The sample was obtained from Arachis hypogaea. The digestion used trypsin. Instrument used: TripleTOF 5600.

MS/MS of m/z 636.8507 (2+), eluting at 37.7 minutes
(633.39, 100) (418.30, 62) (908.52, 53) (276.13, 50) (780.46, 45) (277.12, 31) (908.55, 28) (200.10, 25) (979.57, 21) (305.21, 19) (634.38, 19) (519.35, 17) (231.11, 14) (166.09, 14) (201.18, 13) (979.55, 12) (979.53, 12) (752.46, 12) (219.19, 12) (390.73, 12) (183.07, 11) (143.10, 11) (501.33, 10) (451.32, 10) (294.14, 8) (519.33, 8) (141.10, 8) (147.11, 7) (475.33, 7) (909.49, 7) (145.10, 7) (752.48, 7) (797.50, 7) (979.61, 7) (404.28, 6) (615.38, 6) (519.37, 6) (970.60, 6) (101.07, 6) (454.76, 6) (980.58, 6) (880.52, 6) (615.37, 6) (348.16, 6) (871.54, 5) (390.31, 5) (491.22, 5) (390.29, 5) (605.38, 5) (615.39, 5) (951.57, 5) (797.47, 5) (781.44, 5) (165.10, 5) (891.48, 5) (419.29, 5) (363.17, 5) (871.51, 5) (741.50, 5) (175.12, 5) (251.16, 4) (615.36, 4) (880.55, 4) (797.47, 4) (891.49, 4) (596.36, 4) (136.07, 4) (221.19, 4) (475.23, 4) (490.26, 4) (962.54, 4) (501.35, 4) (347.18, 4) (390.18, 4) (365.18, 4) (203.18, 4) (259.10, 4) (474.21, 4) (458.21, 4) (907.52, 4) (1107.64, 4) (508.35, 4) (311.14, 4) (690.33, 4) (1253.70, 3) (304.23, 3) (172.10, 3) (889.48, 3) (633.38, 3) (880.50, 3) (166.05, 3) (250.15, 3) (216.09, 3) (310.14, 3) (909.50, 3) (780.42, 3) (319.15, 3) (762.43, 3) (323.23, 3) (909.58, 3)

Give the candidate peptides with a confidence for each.
(+304.21)-LTNFQAQF
How sure: confident
Alternative assignments: none

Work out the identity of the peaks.
| m/z | ion |
|---|---|
| 166.09 | y1 +F |
| 294.14 | y2 +Q |
| 365.18 | y3 +A |
| 418.30 | b1 +(+304.21)-L |
| 519.35 | b2 +T |
| 633.39 | b3 +N |
| 780.46 | b4 +F |
| 908.52 | b5 +Q |
| 979.55 | b6 +A |
| 276.13 | y2-H2O |
| 277.12 | y2-NH3 |
| 348.16 | y3-NH3 |
| 475.23 | y4-H2O |
| 501.33 | b2-H2O |
| 615.38 | b3-H2O |
| 891.49 | b5-NH3 |
| 962.54 | b6-NH3 |
| 752.46 | a4 |
| 880.52 | a5 |
| 363.17 | internal TNF |
| 491.22 | internal TNFQ |

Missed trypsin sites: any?
Count: 0.

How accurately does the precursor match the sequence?
The m/z should be 636.8481 in theory, so the error is +4.0 ppm.